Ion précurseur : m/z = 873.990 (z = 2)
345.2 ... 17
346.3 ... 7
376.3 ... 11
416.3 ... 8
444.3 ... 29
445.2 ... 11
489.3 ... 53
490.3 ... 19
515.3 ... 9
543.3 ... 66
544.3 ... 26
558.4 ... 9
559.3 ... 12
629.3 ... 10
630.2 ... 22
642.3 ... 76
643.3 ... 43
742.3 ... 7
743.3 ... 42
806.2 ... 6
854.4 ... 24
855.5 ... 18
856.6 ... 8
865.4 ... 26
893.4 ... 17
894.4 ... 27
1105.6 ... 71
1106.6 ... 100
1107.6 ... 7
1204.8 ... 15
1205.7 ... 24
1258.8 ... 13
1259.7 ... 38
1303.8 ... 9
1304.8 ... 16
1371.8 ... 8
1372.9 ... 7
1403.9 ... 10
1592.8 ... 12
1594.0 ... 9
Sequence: [TMT6plex]-DVVVPDSMADLK[TMT6plex]
Posterior probability: 0.99
Elemental formula: C71[13C]8H133N15[15N]2O24S | Calculated monoisotopic mass: 1745.9639 Da | Bond coverage: 8 of 11 | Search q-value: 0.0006 | Organism: Paratrimastix pyriformis | Stretches of unproven order: P5-D6, M8-D10
Peaks accounted for:
y1: 376.3
y2: 489.3
y5: 806.2
y6: 893.4
y8: 1105.6
y9: 1204.8
y10: 1303.8
b1: 345.2
b2: 444.3
b3: 543.3
b4: 642.3
b6: 854.4
b10: 1258.8
b11: 1371.8
a2: 416.3
a3: 515.3
b2 M+1: 445.2
y2 M+1: 490.3
b3 M+1: 544.3
b4 M+1: 643.3
b11 M+1: 1372.9

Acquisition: Species sampled: Paratrimastix pyriformis. Recorded for this sample: material: cells; tmt channels: differential centrifugation subcellular fractions (LOPIT). Proteins were cut into peptides with trypsin. Measured on Orbitrap Fusion (CID). The fragment scans are low resolution (about ±0.5 m/z).